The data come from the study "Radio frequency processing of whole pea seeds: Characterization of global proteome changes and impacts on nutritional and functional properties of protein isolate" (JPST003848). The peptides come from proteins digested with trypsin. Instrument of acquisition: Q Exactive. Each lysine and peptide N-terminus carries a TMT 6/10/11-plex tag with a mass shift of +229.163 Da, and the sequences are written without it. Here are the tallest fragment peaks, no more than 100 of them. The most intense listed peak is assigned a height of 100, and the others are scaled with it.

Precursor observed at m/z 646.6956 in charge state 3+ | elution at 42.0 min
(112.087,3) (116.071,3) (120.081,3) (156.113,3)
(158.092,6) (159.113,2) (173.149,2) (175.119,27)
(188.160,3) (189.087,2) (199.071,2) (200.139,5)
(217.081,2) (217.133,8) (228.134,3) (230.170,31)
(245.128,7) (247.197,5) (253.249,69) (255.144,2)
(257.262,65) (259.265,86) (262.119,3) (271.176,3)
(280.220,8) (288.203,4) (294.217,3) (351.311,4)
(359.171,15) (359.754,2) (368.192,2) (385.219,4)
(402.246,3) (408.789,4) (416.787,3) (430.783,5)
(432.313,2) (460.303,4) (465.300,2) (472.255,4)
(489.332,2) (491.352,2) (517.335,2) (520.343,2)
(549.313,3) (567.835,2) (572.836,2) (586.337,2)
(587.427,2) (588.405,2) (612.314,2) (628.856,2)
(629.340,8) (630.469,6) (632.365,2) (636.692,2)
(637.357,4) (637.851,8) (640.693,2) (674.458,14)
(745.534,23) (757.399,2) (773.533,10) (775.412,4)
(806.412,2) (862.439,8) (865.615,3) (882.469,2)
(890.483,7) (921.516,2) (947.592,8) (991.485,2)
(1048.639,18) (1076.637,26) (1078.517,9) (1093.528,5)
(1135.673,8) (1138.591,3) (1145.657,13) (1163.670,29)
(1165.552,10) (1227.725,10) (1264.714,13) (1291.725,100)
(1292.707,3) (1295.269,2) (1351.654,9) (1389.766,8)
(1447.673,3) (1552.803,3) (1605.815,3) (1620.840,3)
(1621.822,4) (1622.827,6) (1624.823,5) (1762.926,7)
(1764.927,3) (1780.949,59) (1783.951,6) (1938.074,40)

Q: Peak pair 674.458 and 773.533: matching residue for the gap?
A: The spacing comes out at 99.075. That corresponds to valine (V), residue mass 99.068.

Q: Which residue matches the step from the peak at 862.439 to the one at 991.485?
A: The peaks are 129.046 apart, matching glutamate (E) with residue mass 129.043.

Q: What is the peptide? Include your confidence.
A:
#1 KSVSSESEPFNLR (0.99)

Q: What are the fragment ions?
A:
- immonium R-NH3, 112.087
- immonium F, 120.081
- y1-NH3+, 158.092
- y1+, 175.119
- intact tag, 230.170
- y2-NH3+, 271.176
- y2+, 288.203
- b1++, 294.217
- int. PFN, 359.171
- y3-NH3+, 385.219
- y3+, 402.246
- b4++, 430.783
- b5-H2O++, 465.300
- int. PFNL, 472.255
- y4+, 549.313
- b1+, 587.427
- y5-NH3+, 629.340
- b8-H2O++, 637.851
- precursor-H2O+++, 640.693
- b2+, 674.458
- a3+, 745.534
- y6-H2O+, 757.399
- b3+, 773.533
- y6+, 775.412
- y7+, 862.439
- b5+, 947.592
- y8+, 991.485
- a6+, 1048.639
- b6+, 1076.637
- y9+, 1078.517
- a7+, 1135.673
- b7-H2O+, 1145.657
- b7+, 1163.670
- y10+, 1165.552
- a8+, 1264.714
- b8+, 1292.707
- y12+, 1351.654
- b9+, 1389.766
- precursor+, 1938.074